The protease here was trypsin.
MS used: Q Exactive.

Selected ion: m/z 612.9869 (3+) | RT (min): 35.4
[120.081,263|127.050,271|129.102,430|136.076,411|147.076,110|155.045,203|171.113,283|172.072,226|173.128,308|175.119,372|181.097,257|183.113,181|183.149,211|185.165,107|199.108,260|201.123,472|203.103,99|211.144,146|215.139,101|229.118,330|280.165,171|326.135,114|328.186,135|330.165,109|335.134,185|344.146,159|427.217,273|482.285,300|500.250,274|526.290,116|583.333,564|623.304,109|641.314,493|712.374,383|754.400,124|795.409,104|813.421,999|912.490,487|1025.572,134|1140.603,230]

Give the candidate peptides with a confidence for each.
GNPTVEVDIVTETGLHR
Confidence: 99%
Other candidates: none close

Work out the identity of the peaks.
813.421 [y7], 583.333 [y5], 641.314 [internal-PTVEVD], 912.490 [y8], 712.374 [y6], 175.119 [y1], 482.285 [y4], 427.217 [internal-PTVE], 1140.603 [y10], 172.072 [b2], 155.045 [b2-NH3], 344.146 [internal-EVD], 328.186 [internal-VEV], 1025.572 [y9], 526.290 [internal-PTVEV], 326.135 [internal-EVD-H2O], 330.165 [internal-TVE], 795.409 [y7-H2O]

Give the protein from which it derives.
Enolase (ENO, Q9HDT3, Alternaria alternata), residues 16 to 32 (shared; other genes: 2).